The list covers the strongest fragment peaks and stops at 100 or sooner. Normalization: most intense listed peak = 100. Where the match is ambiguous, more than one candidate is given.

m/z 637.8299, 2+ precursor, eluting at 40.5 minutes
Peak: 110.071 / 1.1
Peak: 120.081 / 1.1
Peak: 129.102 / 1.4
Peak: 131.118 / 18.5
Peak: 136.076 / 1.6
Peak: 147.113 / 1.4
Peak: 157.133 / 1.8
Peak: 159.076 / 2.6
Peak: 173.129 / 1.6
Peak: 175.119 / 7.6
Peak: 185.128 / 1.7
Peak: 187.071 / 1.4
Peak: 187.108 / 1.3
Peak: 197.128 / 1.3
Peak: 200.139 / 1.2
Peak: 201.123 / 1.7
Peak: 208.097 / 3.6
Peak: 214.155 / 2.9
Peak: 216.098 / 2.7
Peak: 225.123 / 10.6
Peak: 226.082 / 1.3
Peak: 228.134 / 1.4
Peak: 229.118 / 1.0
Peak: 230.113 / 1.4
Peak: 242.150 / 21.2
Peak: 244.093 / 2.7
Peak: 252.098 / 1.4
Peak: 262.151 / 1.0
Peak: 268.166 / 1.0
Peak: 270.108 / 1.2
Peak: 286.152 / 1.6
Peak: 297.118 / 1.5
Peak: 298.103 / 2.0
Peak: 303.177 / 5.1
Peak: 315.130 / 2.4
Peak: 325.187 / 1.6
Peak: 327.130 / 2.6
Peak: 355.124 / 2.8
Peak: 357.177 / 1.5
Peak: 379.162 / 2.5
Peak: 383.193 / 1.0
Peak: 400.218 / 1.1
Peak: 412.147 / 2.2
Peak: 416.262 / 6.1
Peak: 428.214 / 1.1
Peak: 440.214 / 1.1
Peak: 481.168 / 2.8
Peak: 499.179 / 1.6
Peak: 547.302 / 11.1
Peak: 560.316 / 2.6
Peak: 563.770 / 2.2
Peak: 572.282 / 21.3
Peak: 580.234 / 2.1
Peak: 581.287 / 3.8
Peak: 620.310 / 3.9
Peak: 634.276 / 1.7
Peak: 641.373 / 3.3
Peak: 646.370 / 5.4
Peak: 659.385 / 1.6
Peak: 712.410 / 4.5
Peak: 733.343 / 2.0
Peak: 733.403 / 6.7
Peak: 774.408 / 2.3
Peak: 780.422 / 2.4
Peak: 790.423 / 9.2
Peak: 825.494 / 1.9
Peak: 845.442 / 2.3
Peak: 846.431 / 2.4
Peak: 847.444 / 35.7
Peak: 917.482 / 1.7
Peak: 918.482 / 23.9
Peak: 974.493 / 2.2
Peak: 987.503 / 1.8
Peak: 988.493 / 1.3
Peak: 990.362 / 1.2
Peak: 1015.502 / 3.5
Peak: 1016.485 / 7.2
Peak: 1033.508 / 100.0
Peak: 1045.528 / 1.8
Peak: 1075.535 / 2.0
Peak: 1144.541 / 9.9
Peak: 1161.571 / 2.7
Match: IQN(+0.98)AGGSVMIQR
Certainty: high
Other possibilities: none found
Mass error: +0.3 ppm; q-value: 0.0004; Precursor neutral mass: 1273.645 Da; Stretches of unproven order: none
Ions assigned: y10 at 1033.508 | y8 at 847.444 | y9 at 918.482 | y11-H2O^2+ at 572.282 | b2 at 242.150 | y4 at 547.302 | b2-NH3 at 225.123 | y11-NH3 at 1144.541 | y7 at 790.423 | y1 at 175.119 | y10-NH3 at 1016.485 | y6 at 733.403 | y3 at 416.262 | y5 at 646.370 | y2 at 303.177 | y11^2+ at 581.287 | y10-H2O at 1015.502 | a2 at 214.155 | y11 at 1161.571 | internal-QN(+0.98)-CO at 216.098 | internal-QN(+0.98) at 244.093 | internal-N(+0.98)A-CO at 159.076 | internal-QN(+0.98)A at 315.130 | y2-NH3 at 286.152 | b3 at 357.177 | internal-N(+0.98)A at 187.071 | internal-SV at 187.108 | b4 at 428.214 | a4 at 400.218

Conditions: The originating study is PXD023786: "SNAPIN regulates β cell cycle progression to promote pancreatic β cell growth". Species sampled: Mus musculus. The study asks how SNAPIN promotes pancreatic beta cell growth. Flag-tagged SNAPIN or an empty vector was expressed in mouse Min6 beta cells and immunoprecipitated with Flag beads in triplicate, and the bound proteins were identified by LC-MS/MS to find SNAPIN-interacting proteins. Recorded for this sample: strain: Min6; material: pancreatic beta cell line cells; treatment: anti-Flag pull-down; extract: Flag immunoprecipitation eluate. Cleaved with trypsin. Acquisition: HCD on Orbitrap Fusion Lumos.